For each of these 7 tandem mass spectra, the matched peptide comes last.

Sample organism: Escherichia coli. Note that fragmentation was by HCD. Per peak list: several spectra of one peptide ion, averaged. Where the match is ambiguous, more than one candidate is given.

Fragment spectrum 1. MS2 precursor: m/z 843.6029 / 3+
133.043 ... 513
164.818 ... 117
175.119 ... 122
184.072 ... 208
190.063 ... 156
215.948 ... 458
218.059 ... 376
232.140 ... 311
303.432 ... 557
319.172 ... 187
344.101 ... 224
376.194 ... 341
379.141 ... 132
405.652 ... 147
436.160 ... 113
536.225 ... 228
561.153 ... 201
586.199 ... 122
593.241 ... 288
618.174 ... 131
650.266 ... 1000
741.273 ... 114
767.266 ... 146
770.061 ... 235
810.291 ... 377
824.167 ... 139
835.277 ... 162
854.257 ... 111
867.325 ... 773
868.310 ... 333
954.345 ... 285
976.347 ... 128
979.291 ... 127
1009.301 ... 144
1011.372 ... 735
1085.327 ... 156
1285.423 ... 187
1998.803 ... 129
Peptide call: GC[Carbamidomethyl]GSGC[Carbamidomethyl]GGC[Carbamidomethyl]GSSC[Carbamidomethyl]GGC[Carbamidomethyl]GSGC[Carbamidomethyl]GGC[Carbamidomethyl]GSGR
Posterior probability: 99%
Bonds covered: 13 of 26
Marked peaks:
133.043 ... 513 [imm(C(cam))]
164.818 ... 117 [?]
175.119 ... 122 [y1+]
184.072 ... 208 [?]
190.063 ... 156 [a2+]
215.948 ... 458 [?]
218.059 ... 376 [b2+]
232.140 ... 311 [y2+]
303.432 ... 557 [?]
319.172 ... 187 [y3+]
344.101 ... 224 [b4-H2O+]
376.194 ... 341 [y4+]
379.141 ... 132 [?]
405.652 ... 147 [y8++]
436.160 ... 113 [?]
536.225 ... 228 [y5+]
561.153 ... 201 [b6-H2O+]
586.199 ... 122 [y12++]
593.241 ... 288 [y6+]
618.174 ... 131 [b7-H2O+]
650.266 ... 1000 [y7+]
741.273 ... 114 [?]
767.266 ... 146 [?]
770.061 ... 235 [?]
810.291 ... 377 [y8+]
824.167 ... 139 [?]
835.277 ... 162 [?]
854.257 ... 111 [?]
867.325 ... 773 [y9+]
868.310 ... 333 [?]
954.345 ... 285 [y10+]
976.347 ... 128 [?]
979.291 ... 127 [b11-H2O+]
1009.301 ... 144 [?]
1011.372 ... 735 [y11+]
1085.327 ... 156 [?]
1285.423 ... 187 [?]
1998.803 ... 129 [?]

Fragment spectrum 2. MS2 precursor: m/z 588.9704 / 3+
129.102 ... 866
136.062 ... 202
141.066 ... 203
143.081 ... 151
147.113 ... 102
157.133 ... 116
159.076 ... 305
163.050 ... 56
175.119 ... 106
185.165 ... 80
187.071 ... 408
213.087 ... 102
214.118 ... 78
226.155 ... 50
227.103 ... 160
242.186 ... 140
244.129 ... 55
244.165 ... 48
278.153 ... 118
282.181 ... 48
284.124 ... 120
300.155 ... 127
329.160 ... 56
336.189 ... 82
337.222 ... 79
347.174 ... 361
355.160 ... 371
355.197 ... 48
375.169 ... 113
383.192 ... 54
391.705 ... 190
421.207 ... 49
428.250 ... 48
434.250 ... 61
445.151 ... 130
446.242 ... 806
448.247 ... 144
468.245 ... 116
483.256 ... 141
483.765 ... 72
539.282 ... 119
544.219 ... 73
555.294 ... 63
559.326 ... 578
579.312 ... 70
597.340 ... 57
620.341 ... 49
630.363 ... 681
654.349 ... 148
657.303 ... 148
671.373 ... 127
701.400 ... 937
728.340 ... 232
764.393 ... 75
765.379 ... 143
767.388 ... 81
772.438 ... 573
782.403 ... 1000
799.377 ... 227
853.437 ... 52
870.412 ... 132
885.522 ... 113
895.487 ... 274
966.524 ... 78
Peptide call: GELKPEQLAAALVS[Phospho]MK
Posterior probability: 99%
Bonds covered: 13 of 15
Marked peaks:
129.102 ... 866 [y1-H2O+]
136.062 ... 202 [?]
141.066 ... 203 [?]
143.081 ... 151 [internal AA]
147.113 ... 102 [y1+]
157.133 ... 116 [?]
159.076 ... 305 [a2+]
163.050 ... 56 [?]
175.119 ... 106 [?]
185.165 ... 80 [?]
187.071 ... 408 [b2+]
213.087 ... 102 [?]
214.118 ... 78 [internal AAA]
226.155 ... 50 [internal KP]
227.103 ... 160 [internal PE]
242.186 ... 140 [internal LK]
244.129 ... 55 [?]
244.165 ... 48 [?]
278.153 ... 118 [y2+]
282.181 ... 48 [?]
284.124 ... 120 [?]
300.155 ... 127 [b3+]
329.160 ... 56 [?]
336.189 ... 82 [?]
337.222 ... 79 [?]
347.174 ... 361 [y3-H3PO4+]
355.160 ... 371 [internal PEQ]
355.197 ... 48 [internal KPE]
375.169 ... 113 [?]
383.192 ... 54 [b7-NH3++]
391.705 ... 190 [b7++]
421.207 ... 49 [?]
428.250 ... 48 [b4+]
434.250 ... 61 [?]
445.151 ... 130 [y3+]
446.242 ... 806 [y4-H3PO4+]
448.247 ... 144 [b8++]
468.245 ... 116 [internal PEQL]
483.256 ... 141 [internal KPEQ]
483.765 ... 72 [b9++]
539.282 ... 119 [internal PEQLA]
544.219 ... 73 [y4+]
555.294 ... 63 [?]
559.326 ... 578 [y5-H3PO4+]
579.312 ... 70 [?]
597.340 ... 57 [?]
620.341 ... 49 [y12-H3PO4++]
630.363 ... 681 [y6-H3PO4+]
654.349 ... 148 [b6+]
657.303 ... 148 [y5+]
671.373 ... 127 [?]
701.400 ... 937 [y7-H3PO4+]
728.340 ... 232 [y6+]
764.393 ... 75 [b7-H2O+]
765.379 ... 143 [b7-NH3+]
767.388 ... 81 [?]
772.438 ... 573 [y8-H3PO4+]
782.403 ... 1000 [b7+]
799.377 ... 227 [y7+]
853.437 ... 52 [?]
870.412 ... 132 [y8+]
885.522 ... 113 [y9-H3PO4+]
895.487 ... 274 [b8+]
966.524 ... 78 [b9+]

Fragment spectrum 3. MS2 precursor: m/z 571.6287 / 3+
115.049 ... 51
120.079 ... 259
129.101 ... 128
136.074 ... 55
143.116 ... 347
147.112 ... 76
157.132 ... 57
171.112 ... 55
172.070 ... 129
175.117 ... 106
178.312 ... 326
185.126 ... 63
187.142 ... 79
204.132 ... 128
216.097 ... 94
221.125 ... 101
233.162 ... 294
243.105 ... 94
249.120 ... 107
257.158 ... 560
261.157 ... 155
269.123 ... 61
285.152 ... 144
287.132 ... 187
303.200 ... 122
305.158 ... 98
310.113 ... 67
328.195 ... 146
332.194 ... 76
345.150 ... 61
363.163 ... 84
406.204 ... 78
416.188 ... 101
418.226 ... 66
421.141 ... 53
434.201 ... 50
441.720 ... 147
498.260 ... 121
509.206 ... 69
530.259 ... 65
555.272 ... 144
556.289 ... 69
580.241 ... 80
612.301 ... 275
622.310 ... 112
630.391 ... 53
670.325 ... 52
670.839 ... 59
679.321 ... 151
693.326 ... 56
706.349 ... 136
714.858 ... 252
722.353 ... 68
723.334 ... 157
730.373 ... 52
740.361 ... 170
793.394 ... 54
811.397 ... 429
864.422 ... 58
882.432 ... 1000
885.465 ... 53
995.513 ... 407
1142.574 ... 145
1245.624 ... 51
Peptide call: GGGIANTFIAAQGHDVGK
Posterior probability: 99%
Bonds covered: 14 of 17
Marked peaks:
115.049 ... 51 [b2+]
120.079 ... 259 [imm(F)]
129.101 ... 128 [y1-H2O+]
136.074 ... 55 [?]
143.116 ... 347 [internal GI-CO]
147.112 ... 76 [y1+]
157.132 ... 57 [internal IA-CO]
171.112 ... 55 [internal GI]
172.070 ... 129 [b3+]
175.117 ... 106 [?]
178.312 ... 326 [?]
185.126 ... 63 [internal IA]
187.142 ... 79 [?]
204.132 ... 128 [y2+]
216.097 ... 94 [internal NT]
221.125 ... 101 [internal TF-CO]
233.162 ... 294 [internal FI-CO]
243.105 ... 94 [?]
249.120 ... 107 [internal TF]
257.158 ... 560 [a4+]
261.157 ... 155 [internal FI]
269.123 ... 61 [internal ANT-H2O]
285.152 ... 144 [b4+]
287.132 ... 187 [internal ANT]
303.200 ... 122 [y3+]
305.158 ... 98 [?]
310.113 ... 67 [internal GHD]
328.195 ... 146 [?]
332.194 ... 76 [internal FIA]
345.150 ... 61 [internal NTF-H2O]
363.163 ... 84 [internal NTF]
406.204 ... 78 [y8++]
416.188 ... 101 [?]
418.226 ... 66 [y4+]
421.141 ... 53 [?]
434.201 ... 50 [internal ANTF]
441.720 ... 147 [y9++]
498.260 ... 121 [y10++]
509.206 ... 69 [?]
530.259 ... 65 [?]
555.272 ... 144 [?]
556.289 ... 69 [?]
580.241 ... 80 [?]
612.301 ... 275 [y6+]
622.310 ... 112 [y12++]
630.391 ... 53 [?]
670.325 ... 52 [y13-H2O++]
670.839 ... 59 [?]
679.321 ... 151 [?]
693.326 ... 56 [?]
706.349 ... 136 [y14-NH3++]
714.858 ... 252 [y14++]
722.353 ... 68 [y7-H2O+]
723.334 ... 157 [y7-NH3+]
730.373 ... 52 [?]
740.361 ... 170 [y7+]
793.394 ... 54 [y8-H2O+]
811.397 ... 429 [y8+]
864.422 ... 58 [y9-H2O+]
882.432 ... 1000 [y9+]
885.465 ... 53 [?]
995.513 ... 407 [y10+]
1142.574 ... 145 [y11+]
1245.624 ... 51 [?]

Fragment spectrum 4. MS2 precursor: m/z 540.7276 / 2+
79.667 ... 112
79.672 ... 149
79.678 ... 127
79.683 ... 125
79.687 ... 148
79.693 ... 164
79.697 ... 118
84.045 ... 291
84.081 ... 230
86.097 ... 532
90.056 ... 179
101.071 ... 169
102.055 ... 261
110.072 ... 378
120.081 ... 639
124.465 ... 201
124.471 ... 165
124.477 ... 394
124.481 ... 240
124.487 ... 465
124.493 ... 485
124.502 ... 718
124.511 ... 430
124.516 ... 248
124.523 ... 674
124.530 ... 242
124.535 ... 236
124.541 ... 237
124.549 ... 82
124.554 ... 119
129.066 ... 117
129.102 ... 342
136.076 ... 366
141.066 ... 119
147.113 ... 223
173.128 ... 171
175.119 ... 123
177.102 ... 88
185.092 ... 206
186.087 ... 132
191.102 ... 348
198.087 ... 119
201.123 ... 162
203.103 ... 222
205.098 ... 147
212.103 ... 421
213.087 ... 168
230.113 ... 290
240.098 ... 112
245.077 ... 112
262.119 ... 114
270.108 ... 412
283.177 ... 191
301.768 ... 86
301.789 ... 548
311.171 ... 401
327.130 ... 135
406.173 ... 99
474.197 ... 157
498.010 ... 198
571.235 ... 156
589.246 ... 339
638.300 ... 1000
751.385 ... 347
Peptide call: FGGTEPGDETA
Posterior probability: 90%
Bonds covered: 4 of 10
Marked peaks:
79.667 ... 112 [?]
79.672 ... 149 [?]
79.678 ... 127 [?]
79.683 ... 125 [?]
79.687 ... 148 [?]
79.693 ... 164 [?]
79.697 ... 118 [?]
84.045 ... 291 [imm(E-H2O)]
84.081 ... 230 [?]
86.097 ... 532 [?]
90.056 ... 179 [y1+]
101.071 ... 169 [?]
102.055 ... 261 [imm(E)]
110.072 ... 378 [?]
120.081 ... 639 [imm(F)]
124.465 ... 201 [?]
124.471 ... 165 [?]
124.477 ... 394 [?]
124.481 ... 240 [?]
124.487 ... 465 [?]
124.493 ... 485 [?]
124.502 ... 718 [?]
124.511 ... 430 [?]
124.516 ... 248 [?]
124.523 ... 674 [?]
124.530 ... 242 [?]
124.535 ... 236 [?]
124.541 ... 237 [?]
124.549 ... 82 [?]
124.554 ... 119 [?]
129.066 ... 117 [?]
129.102 ... 342 [?]
136.076 ... 366 [?]
141.066 ... 119 [?]
147.113 ... 223 [?]
173.128 ... 171 [?]
175.119 ... 123 [?]
177.102 ... 88 [a2+]
185.092 ... 206 [?]
186.087 ... 132 [?]
191.102 ... 348 [y2+]
198.087 ... 119 [?]
201.123 ... 162 [?]
203.103 ... 222 [?]
205.098 ... 147 [b2+]
212.103 ... 421 [?]
213.087 ... 168 [?]
230.113 ... 290 [?]
240.098 ... 112 [?]
245.077 ... 112 [?]
262.119 ... 114 [b3+]
270.108 ... 412 [?]
283.177 ... 191 [?]
301.768 ... 86 [?]
301.789 ... 548 [?]
311.171 ... 401 [?]
327.130 ... 135 [?]
406.173 ... 99 [?]
474.197 ... 157 [b5-H2O+]
498.010 ... 198 [?]
571.235 ... 156 [?]
589.246 ... 339 [?]
638.300 ... 1000 [?]
751.385 ... 347 [?]

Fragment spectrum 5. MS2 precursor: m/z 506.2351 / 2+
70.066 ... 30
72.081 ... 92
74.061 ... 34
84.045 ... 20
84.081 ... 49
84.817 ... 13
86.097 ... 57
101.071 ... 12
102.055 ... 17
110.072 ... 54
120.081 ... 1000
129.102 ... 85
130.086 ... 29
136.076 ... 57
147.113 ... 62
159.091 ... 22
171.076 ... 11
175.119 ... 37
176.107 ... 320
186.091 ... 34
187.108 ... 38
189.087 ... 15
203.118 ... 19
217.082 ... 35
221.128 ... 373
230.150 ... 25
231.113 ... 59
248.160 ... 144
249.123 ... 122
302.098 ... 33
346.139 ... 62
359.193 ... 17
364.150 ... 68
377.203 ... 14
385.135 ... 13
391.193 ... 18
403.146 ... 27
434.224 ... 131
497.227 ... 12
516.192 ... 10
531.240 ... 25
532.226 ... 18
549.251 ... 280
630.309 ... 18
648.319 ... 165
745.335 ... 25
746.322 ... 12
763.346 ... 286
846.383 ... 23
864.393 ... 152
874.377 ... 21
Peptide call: FTDVN[Deamidated]GETK
Posterior probability: 99%
Bonds covered: 8 of 8
Marked peaks:
70.066 ... 30 [?]
72.081 ... 92 [imm(V)]
74.061 ... 34 [imm(T)]
84.045 ... 20 [imm(E-H2O)]
84.081 ... 49 [imm(K-NH3)]
84.817 ... 13 [?]
86.097 ... 57 [?]
101.071 ... 12 [?]
102.055 ... 17 [imm(E)]
110.072 ... 54 [?]
120.081 ... 1000 [imm(F)]
129.102 ... 85 [y1-H2O+]
130.086 ... 29 [y1-NH3+]
136.076 ... 57 [?]
147.113 ... 62 [y1+]
159.091 ... 22 [?]
171.076 ... 11 [?]
175.119 ... 37 [?]
176.107 ... 320 [?]
186.091 ... 34 [?]
187.108 ... 38 [?]
189.087 ... 15 [internal TD-CO]
203.118 ... 19 [?]
217.082 ... 35 [internal TD]
221.128 ... 373 [a2+]
230.150 ... 25 [y2-H2O+]
231.113 ... 59 [b2-H2O+]
248.160 ... 144 [y2+]
249.123 ... 122 [b2+]
302.098 ... 33 [internal N[Deamidated]GE]
346.139 ... 62 [b3-H2O+]
359.193 ... 17 [y3-H2O+]
364.150 ... 68 [b3+]
377.203 ... 14 [y3+]
385.135 ... 13 [?]
391.193 ... 18 [?]
403.146 ... 27 [internal N[Deamidated]GET]
434.224 ... 131 [y4+]
497.227 ... 12 [prec-H2O++]
516.192 ... 10 [?]
531.240 ... 25 [y5-H2O+]
532.226 ... 18 [y5-NH3+]
549.251 ... 280 [y5+]
630.309 ... 18 [y6-H2O+]
648.319 ... 165 [y6+]
745.335 ... 25 [y7-H2O+]
746.322 ... 12 [?]
763.346 ... 286 [y7+]
846.383 ... 23 [y8-H2O+]
864.393 ... 152 [y8+]
874.377 ... 21 [?]

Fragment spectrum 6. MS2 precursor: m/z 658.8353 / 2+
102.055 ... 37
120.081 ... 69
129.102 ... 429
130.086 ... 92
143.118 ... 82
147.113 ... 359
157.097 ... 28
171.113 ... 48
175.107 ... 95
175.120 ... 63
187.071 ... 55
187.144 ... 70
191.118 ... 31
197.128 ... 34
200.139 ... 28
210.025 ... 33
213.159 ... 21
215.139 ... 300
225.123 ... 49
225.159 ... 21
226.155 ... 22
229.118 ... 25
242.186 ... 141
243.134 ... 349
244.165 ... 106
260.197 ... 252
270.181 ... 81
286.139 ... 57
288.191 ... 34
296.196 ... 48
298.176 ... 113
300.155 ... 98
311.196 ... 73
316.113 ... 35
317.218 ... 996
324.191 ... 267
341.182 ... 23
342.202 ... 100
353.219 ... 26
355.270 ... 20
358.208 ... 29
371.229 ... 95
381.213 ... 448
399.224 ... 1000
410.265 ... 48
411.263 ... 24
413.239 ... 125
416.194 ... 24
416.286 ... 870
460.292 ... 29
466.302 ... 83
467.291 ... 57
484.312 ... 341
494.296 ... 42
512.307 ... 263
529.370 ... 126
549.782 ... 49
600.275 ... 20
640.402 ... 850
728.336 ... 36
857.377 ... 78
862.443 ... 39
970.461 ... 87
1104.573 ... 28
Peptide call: FAKLEQYFDR
Posterior probability: 90%
Bonds covered: 6 of 9
Marked peaks:
102.055 ... 37 [imm(E)]
120.081 ... 69 [imm(F)]
129.102 ... 429 [?]
130.086 ... 92 [?]
143.118 ... 82 [?]
147.113 ... 359 [?]
157.097 ... 28 [?]
171.113 ... 48 [?]
175.107 ... 95 [?]
175.120 ... 63 [y1+]
187.071 ... 55 [?]
187.144 ... 70 [?]
191.118 ... 31 [a2+]
197.128 ... 34 [?]
200.139 ... 28 [?]
210.025 ... 33 [?]
213.159 ... 21 [?]
215.139 ... 300 [?]
225.123 ... 49 [?]
225.159 ... 21 [?]
226.155 ... 22 [?]
229.118 ... 25 [?]
242.186 ... 141 [?]
243.134 ... 349 [?]
244.165 ... 106 [?]
260.197 ... 252 [?]
270.181 ... 81 [?]
286.139 ... 57 [?]
288.191 ... 34 [?]
296.196 ... 48 [?]
298.176 ... 113 [?]
300.155 ... 98 [?]
311.196 ... 73 [?]
316.113 ... 35 [?]
317.218 ... 996 [?]
324.191 ... 267 [?]
341.182 ... 23 [?]
342.202 ... 100 [?]
353.219 ... 26 [?]
355.270 ... 20 [?]
358.208 ... 29 [?]
371.229 ... 95 [?]
381.213 ... 448 [?]
399.224 ... 1000 [?]
410.265 ... 48 [?]
411.263 ... 24 [?]
413.239 ... 125 [?]
416.194 ... 24 [?]
416.286 ... 870 [?]
460.292 ... 29 [b4+]
466.302 ... 83 [?]
467.291 ... 57 [?]
484.312 ... 341 [?]
494.296 ... 42 [?]
512.307 ... 263 [?]
529.370 ... 126 [?]
549.782 ... 49 [y8++]
600.275 ... 20 [y4+]
640.402 ... 850 [?]
728.336 ... 36 [y5+]
857.377 ... 78 [y6+]
862.443 ... 39 [b7-H2O+]
970.461 ... 87 [y7+]
1104.573 ... 28 [?]

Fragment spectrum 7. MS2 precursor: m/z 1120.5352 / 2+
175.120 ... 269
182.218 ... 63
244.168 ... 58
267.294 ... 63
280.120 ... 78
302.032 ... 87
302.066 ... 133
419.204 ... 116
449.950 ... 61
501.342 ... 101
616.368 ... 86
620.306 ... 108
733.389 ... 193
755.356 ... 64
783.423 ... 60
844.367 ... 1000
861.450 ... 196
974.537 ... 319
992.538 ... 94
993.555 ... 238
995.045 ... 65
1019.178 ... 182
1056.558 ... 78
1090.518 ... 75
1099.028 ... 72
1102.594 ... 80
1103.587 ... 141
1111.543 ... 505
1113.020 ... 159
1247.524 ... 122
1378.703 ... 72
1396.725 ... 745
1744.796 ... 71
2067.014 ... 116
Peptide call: FRDYFDHHEPLSTVPSHR
Posterior probability: 90%
Bonds covered: 6 of 17
Marked peaks:
175.120 ... 269 [y1+]
182.218 ... 63 [?]
244.168 ... 58 [?]
267.294 ... 63 [?]
280.120 ... 78 [?]
302.032 ... 87 [?]
302.066 ... 133 [?]
419.204 ... 116 [b3+]
449.950 ... 61 [?]
501.342 ... 101 [?]
616.368 ... 86 [?]
620.306 ... 108 [?]
733.389 ... 193 [?]
755.356 ... 64 [?]
783.423 ... 60 [y7+]
844.367 ... 1000 [b6+]
861.450 ... 196 [?]
974.537 ... 319 [?]
992.538 ... 94 [?]
993.555 ... 238 [y9+]
995.045 ... 65 [?]
1019.178 ... 182 [?]
1056.558 ... 78 [?]
1090.518 ... 75 [?]
1099.028 ... 72 [?]
1102.594 ... 80 [?]
1103.587 ... 141 [?]
1111.543 ... 505 [prec-H2O++]
1113.020 ... 159 [?]
1247.524 ... 122 [b9+]
1378.703 ... 72 [y12-H2O+]
1396.725 ... 745 [y12+]
1744.796 ... 71 [b14+]
2067.014 ... 116 [?]